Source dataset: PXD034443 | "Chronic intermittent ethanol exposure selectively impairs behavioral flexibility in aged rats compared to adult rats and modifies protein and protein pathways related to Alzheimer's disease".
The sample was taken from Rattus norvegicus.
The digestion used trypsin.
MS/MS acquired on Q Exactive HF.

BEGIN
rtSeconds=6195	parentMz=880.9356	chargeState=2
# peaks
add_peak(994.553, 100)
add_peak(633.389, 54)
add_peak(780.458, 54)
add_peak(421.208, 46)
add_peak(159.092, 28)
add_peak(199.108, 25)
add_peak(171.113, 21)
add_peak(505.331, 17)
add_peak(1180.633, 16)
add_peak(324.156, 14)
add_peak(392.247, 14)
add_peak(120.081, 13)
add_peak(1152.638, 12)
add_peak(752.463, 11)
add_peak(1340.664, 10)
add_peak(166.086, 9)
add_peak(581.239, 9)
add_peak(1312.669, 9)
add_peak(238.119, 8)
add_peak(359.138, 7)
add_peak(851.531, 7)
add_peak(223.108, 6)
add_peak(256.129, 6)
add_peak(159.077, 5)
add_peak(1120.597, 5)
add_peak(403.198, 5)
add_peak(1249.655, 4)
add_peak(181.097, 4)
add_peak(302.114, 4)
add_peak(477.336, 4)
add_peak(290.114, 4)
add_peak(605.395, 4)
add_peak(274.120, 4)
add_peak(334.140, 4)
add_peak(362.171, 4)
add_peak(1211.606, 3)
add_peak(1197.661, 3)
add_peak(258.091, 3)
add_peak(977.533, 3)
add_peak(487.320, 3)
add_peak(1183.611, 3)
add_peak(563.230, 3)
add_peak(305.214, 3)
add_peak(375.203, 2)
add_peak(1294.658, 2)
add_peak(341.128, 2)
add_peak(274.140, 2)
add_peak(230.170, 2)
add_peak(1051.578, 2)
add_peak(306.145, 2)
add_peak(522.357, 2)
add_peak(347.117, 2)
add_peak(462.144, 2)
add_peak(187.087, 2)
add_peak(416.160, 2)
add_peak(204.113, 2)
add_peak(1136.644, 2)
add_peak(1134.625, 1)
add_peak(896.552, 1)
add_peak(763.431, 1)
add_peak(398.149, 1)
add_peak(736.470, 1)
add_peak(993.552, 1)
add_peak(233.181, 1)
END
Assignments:
ion	m/z
imm(F)	120.08
internal TG	159.08
imm(W)	159.09
y1	166.09
internal PT-28	171.11
internal PT-18	181.10
internal PT	199.11
y2	223.11
internal PTG-18	238.12
internal PTG	256.13
internal C(+57.02)P	258.09
internal DW-28	274.12
internal DW	302.11
cleaved tag	305.21
y3-18	306.15
y3	324.16
internal C(+57.02)PT-18	341.13
internal WC(+57.02)	347.12
internal C(+57.02)PT	359.14
internal FVD	362.17
internal QFV	375.20
b1	392.25
y4-18	403.20
internal C(+57.02)PTG	416.16
y4	421.21
internal DWC(+57.02)	462.14
a2	477.34
b2-18	487.32
b2	505.33
y5-18	563.23
y5	581.24
a3	605.40
b3	633.39
a4	752.46
b4-17	763.43
b4	780.46
b6-17	977.53
b6	994.55
a7	1152.64
b7	1180.63
a8	1312.67
b8	1340.66
Interpretation: (+304.21)-SIQFVDWC(+57.02)PTGF (secure)
Mods: a TMTpro tag on the N-terminus and carbamidomethylation on C8
Chemical formula: C76[13C]7H118N16[15N]2O22S
Monoisotopic mass: 1759.8564 Da
Measured neutral mass: 1759.857 Da
Order taken from the database: V5-D6